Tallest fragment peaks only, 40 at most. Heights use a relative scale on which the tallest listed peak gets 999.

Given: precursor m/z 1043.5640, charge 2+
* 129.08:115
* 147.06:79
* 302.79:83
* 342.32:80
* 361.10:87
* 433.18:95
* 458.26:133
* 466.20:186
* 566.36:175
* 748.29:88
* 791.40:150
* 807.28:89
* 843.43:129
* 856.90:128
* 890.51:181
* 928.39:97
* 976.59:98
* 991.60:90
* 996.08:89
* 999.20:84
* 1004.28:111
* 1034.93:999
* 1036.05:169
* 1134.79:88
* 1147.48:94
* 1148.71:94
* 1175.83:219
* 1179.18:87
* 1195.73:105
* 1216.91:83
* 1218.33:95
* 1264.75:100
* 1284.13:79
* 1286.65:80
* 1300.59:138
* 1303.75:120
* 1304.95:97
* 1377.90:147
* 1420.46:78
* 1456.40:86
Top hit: QPDELSLQVADVVLIYQR [fairly confident, 90%]
Modifications: none
Matched intensity: 41%
Bond coverage: 5 of 17
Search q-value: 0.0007
Observed mass: 2085.113 Da
Stretches of unproven order: Q1-L7, V9-D11, V13-I15, Y16-R18
Matched peaks:
466.20 y(3)
791.40 y(6)
890.51 y(7)
1175.83 y(10)
1303.75 y(11)
1286.65 y(11)-NH3
566.36 b(5)-NH3
1034.93 precursor-H2O++
1304.95 y(11) isotope

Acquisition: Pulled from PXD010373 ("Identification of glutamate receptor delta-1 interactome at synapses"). organism=Mus musculus. Sample details: strain: Swiss; material: brain synaptic membrane fraction; time: postnatal day 15; extract: immunoprecipitation, on-bead tryptic digest. The proteins were cleaved with trypsin. Instrument: Orbitrap Fusion Lumos (fragmentation by HCD). Fragment m/z values are accurate only to about 0.5.